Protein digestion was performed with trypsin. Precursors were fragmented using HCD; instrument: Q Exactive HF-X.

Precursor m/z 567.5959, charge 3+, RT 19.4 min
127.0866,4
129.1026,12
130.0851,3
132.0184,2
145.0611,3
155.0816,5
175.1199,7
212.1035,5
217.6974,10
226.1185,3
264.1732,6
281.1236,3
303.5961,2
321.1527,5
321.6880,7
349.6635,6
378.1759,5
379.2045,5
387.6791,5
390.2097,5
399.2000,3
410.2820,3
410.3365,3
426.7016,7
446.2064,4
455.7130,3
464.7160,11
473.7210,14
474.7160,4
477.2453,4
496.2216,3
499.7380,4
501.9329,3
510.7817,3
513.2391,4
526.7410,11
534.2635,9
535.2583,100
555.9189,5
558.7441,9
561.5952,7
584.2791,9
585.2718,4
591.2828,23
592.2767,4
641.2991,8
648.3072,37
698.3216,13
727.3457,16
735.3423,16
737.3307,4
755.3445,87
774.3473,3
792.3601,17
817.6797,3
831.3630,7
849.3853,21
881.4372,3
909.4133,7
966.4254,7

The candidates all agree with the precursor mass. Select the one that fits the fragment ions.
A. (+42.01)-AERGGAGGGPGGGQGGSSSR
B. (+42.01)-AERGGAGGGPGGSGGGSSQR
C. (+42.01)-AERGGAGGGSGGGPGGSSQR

Which one? B, (+42.01)-AERGGAGGGPGGSGGGSSQR.

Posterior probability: 99%
Identified fragments:
- 127.0866: GP-CO internal
- 145.0611: GS internal
- 155.0816: GP internal
- 175.1199: y1
- 212.1035: GGP internal
- 321.1527: b7^2
- 349.6635: b8^2
- 378.1759: b9^2
- 387.6791: y9-H2O^2
- 390.2097: y3
- 399.2000: b3
- 426.7016: b10^2
- 446.2064: b11-H2O^2
- 464.7160: y11-H2O^2
- 473.7210: y11^2
- 474.7160: b12-H2O^2
- 477.2453: y4
- 496.2216: b5-NH3
- 513.2391: b5
- 534.2635: y5
- 561.5952: p-H2O^3
- 584.2791: b6
- 591.2828: y6
- 641.2991: b7
- 648.3072: y7
- 698.3216: b8
- 727.3457: a9
- 735.3423: y8
- 737.3307: b9-H2O
- 755.3445: b9
- 774.3473: y9-H2O
- 792.3601: y9
- 831.3630: y10-H2O
- 849.3853: y10
- 909.4133: b11
- 966.4254: b12